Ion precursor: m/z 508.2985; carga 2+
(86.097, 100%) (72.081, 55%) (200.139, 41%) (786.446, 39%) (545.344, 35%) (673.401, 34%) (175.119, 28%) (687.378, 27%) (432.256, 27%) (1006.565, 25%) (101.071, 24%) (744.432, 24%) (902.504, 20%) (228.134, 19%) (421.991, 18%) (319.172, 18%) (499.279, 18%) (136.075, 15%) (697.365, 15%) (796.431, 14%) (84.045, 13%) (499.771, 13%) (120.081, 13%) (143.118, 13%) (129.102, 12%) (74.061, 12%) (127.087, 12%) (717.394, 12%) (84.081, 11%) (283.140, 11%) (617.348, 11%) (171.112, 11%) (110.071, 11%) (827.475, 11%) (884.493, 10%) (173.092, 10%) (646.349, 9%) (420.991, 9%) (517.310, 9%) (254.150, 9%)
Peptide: LGTAQLISGR
Confidence: 0.99
Monoisotopic mass: 1014.5822 Da
Precursor error: +0.2 ppm
Precursor neutral mass: 1014.582 Da
Order taken from the database: S8-G9
Fragment ions:
  74.061 immonium T
  84.045 immonium Q-NH3
  86.097 immonium L/I
  101.071 immonium Q
  143.118 a2
  171.112 b2
  173.092 int(TA)
  175.119 y1
  254.150 b3-H2O
  319.172 y3
  432.256 y4
  545.344 y5
  673.401 y6
  744.432 y7
  827.475 y8-H2O
  884.493 y9-H2O
  902.504 y9

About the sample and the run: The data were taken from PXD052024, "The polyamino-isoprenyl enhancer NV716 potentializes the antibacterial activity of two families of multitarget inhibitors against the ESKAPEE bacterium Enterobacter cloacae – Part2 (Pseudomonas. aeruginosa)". Species: Pseudomonas aeruginosa BWHPSA046. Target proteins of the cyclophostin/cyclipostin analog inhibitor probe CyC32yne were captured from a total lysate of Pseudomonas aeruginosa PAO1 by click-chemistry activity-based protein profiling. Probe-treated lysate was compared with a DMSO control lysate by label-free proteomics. Experimental condition: strain: PAO1; material: total cell lysate; extract: streptavidin enrichment of desthiobiotin-clicked proteins. Cleavage enzyme: trypsin. Acquisition was done on Q Exactive Plus. Note that fragments of known charge are reported as if singly charged.